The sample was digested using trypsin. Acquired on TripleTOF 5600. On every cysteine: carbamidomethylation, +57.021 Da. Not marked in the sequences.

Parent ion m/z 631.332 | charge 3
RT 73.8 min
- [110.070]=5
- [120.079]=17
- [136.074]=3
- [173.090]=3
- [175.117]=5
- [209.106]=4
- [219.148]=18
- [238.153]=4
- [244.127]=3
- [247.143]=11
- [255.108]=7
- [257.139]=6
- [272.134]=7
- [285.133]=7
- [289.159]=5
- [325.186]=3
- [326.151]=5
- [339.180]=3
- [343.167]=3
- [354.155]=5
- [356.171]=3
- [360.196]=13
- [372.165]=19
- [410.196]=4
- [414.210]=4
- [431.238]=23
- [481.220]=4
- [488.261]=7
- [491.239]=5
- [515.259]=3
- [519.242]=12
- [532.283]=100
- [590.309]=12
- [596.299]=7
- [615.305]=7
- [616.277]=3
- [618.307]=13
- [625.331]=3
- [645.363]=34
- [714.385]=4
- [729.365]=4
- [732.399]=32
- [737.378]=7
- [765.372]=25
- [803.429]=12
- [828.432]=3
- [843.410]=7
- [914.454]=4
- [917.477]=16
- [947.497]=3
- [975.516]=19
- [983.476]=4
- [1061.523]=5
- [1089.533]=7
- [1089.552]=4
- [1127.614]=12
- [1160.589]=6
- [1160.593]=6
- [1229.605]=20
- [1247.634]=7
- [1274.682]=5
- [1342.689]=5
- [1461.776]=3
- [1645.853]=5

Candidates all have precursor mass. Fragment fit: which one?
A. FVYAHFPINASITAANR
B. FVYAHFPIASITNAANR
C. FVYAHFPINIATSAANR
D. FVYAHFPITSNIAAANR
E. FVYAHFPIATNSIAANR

(A)

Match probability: 0.99
Fragment annotation: 110.070 -> Imm-H | 120.079 -> Imm-F | 136.074 -> Imm-Y | 173.090 -> internal-TA | 175.117 -> y1+ | 219.148 -> a2+ | 244.127 -> internal-TAA | 247.143 -> b2+ | 257.139 -> internal-HF-CO | 272.134 -> y2-NH3+ | 285.133 -> internal-HF | 289.159 -> y2+ | 325.186 -> internal-PIN | 343.167 -> y3-NH3+ | 356.171 -> internal-AHF | 360.196 -> y3+ | 372.165 -> internal-YAH | 414.210 -> y4-NH3+ | 431.238 -> y4+ | 488.261 -> b8++ | 515.259 -> y5-NH3+ | 532.283 -> y5+ | 590.309 -> a5+ | 615.305 -> b11-H2O++ | 618.307 -> b5+ | 625.331 -> precursor-H2O+++ | 645.363 -> y6+ | 714.385 -> y7-H2O+ | 732.399 -> y7+ | 737.378 -> a6+ | 765.372 -> b6+ | 803.429 -> y8+ | 917.477 -> y9+ | 975.516 -> b8+ | 1089.552 -> b9+ | 1127.614 -> y11+ | 1160.589 -> b10+ | 1229.605 -> b11-H2O+ | 1247.634 -> b11+ | 1274.682 -> y12+ | 1342.689 -> b12-H2O+ | 1461.776 -> b13+ | 1645.853 -> y15+